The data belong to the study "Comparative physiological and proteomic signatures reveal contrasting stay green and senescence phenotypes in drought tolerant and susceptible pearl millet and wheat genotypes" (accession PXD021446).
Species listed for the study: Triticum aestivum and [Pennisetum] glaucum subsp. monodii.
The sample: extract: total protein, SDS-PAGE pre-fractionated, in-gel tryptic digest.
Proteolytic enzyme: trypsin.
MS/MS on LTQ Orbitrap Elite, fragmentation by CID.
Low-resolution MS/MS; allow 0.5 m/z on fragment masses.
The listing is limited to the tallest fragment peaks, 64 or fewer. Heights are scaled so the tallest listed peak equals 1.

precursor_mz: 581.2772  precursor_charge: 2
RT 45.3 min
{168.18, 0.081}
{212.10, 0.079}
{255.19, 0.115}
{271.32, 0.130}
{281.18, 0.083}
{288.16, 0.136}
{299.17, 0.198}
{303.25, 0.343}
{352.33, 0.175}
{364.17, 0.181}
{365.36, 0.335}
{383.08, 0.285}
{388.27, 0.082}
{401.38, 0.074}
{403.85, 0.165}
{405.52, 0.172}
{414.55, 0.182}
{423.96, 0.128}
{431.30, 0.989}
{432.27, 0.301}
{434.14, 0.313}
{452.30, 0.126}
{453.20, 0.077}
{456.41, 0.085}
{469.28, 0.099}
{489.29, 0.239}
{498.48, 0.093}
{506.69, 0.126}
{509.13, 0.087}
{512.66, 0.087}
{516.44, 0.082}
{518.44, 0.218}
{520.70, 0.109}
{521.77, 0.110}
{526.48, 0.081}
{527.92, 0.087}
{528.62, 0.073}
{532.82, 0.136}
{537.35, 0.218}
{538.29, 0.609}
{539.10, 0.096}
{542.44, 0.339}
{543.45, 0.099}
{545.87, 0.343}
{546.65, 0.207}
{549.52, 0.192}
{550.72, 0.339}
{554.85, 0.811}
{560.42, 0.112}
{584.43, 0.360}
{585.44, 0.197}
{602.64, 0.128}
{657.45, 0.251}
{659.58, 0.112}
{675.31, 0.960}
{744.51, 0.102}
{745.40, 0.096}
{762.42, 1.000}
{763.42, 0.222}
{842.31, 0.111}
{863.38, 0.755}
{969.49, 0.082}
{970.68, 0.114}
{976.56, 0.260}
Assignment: QGLTSDEGAQR (prob. 99%)
Modifications: none; Formula: C45H76N16O20; Monoisotopic mass: 1160.5422 Da; Precursor error: -2.0 ppm; Neutral mass: 1160.540 Da
What each peak is: b2-H2O = 168.18, a3 = 271.32, b3-H2O = 281.18, b3 = 299.17, y2 = 303.25, y4 = 431.30, y4 iso1 = 432.27, b5-H2O = 469.28, y5 = 560.42, y6 = 675.31, y7 = 762.42, y7 iso1 = 763.42, b9-NH3 = 842.31, y8 = 863.38, b10-H2O = 969.49, y9 = 976.56